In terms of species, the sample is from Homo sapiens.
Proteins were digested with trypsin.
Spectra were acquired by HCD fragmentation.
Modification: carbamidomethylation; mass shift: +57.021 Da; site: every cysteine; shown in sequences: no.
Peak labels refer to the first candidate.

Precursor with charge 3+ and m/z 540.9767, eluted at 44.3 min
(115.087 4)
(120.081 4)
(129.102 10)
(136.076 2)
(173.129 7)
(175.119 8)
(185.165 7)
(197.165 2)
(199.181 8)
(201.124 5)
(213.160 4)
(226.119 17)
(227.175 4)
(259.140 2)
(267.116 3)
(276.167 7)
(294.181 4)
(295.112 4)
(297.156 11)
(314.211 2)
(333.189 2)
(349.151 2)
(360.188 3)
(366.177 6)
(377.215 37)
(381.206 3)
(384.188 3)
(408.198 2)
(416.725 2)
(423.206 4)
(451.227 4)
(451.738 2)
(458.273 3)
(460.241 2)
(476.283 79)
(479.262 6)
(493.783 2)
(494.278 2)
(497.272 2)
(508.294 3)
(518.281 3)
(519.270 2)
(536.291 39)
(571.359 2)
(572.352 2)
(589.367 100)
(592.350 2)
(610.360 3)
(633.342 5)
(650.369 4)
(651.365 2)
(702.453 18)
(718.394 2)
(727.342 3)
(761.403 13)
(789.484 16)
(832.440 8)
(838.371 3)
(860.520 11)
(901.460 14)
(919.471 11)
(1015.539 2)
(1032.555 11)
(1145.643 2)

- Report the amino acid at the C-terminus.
  R (arginine).

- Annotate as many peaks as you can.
  136.076 imm. Y, 173.129 SI-CO internal, 175.119 y1+, 185.165 LV-CO internal, 199.181 IL-CO internal, 201.124 SI internal, 213.160 LV internal, 226.119 PQ internal, 227.175 IL internal, 259.140 y2-NH3+, 267.116 YM-CO internal, 276.167 y2+, 295.112 YM internal, 297.156 PQA internal, 360.188 y3-NH3+, 377.215 y3+, 381.206 b6++, 384.188 PQAS internal, 408.198 YML internal, 416.725 b7++, 423.206 b3+, 458.273 y4-H2O+, 460.241 b8++, 476.283 y4+, 497.272 PQASI internal, 508.294 a4+, 518.281 b4-H2O+, 536.291 b4+, 571.359 y5-H2O+, 589.367 y5+, 610.360 PQASIL internal, 633.342 b5+, 702.453 y6+, 761.403 b6+, 789.484 y7+, 832.440 b7+, 860.520 y8+, 901.460 b8-H2O+, 919.471 b8+, 1032.555 b9+, 1145.643 b10+

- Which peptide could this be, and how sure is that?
  KYMLPQASILVTTR, probability 99%

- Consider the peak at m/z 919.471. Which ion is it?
  m/z 919.471 is b8+: the first 8 residues (KYMLPQAS), charge 1+.

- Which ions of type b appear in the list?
  b3, b4, b5, b6, b7, b8, b9 and b10.

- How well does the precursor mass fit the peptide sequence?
  Theoretical m/z = 540.9762, thus error = +0.8 ppm.

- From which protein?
  NLR family member X1 (NLRX1, Q86UT6), residues 278 to 291.